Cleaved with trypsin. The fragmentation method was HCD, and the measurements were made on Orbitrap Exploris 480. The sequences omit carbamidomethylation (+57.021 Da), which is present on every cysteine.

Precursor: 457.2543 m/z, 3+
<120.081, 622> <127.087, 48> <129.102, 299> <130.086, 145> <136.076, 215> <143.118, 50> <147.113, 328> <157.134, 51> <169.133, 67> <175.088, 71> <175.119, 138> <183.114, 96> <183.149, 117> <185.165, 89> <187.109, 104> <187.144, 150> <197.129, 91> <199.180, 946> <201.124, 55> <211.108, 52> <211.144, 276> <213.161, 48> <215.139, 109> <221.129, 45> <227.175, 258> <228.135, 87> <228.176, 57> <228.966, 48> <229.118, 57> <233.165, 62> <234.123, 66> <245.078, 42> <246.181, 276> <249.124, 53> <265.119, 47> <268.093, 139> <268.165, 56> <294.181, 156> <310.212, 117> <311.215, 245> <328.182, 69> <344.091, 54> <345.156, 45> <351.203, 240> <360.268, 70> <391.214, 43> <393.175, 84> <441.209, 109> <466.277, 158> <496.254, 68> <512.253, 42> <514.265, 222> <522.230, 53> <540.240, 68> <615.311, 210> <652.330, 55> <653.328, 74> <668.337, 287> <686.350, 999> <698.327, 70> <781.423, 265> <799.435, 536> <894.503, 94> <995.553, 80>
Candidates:
1) LNFTILSDYKR	99%
Mods: none; Calculated monoisotopic mass: 1368.7402 Da; Matched intensity: 20%; Bonds covered: 7 of 10; Measured neutral mass: 1368.741 Da
Peaks accounted for:
<120.081, 622>(immonium F) <127.087, 48>(none) <129.102, 299>(none) <130.086, 145>(none) <136.076, 215>(immonium Y) <143.118, 50>(none) <147.113, 328>(none) <157.134, 51>(none) <169.133, 67>(none) <175.088, 71>(none) <175.119, 138>(y1) <183.114, 96>(none) <183.149, 117>(none) <185.165, 89>(none) <187.109, 104>(none) <187.144, 150>(none) <197.129, 91>(none) <199.180, 946>(none) <201.124, 55>(none) <211.108, 52>(b2-17) <211.144, 276>(none) <213.161, 48>(none) <215.139, 109>(none) <221.129, 45>(none) <227.175, 258>(none) <228.135, 87>(b2) <228.176, 57>(none) <228.966, 48>(none) <229.118, 57>(none) <233.165, 62>(none) <234.123, 66>(none) <245.078, 42>(none) <246.181, 276>(none) <249.124, 53>(none) <265.119, 47>(none) <268.093, 139>(none) <268.165, 56>(none) <294.181, 156>(none) <310.212, 117>(none) <311.215, 245>(none) <328.182, 69>(none) <344.091, 54>(none) <345.156, 45>(none) <351.203, 240>(none) <360.268, 70>(none) <391.214, 43>(y6^2) <393.175, 84>(none) <441.209, 109>(none) <466.277, 158>(y3) <496.254, 68>(none) <512.253, 42>(none) <514.265, 222>(none) <522.230, 53>(none) <540.240, 68>(none) <615.311, 210>(none) <652.330, 55>(none) <653.328, 74>(none) <668.337, 287>(y5) <686.350, 999>(none) <698.327, 70>(none) <781.423, 265>(y6) <799.435, 536>(none) <894.503, 94>(y7) <995.553, 80>(y8)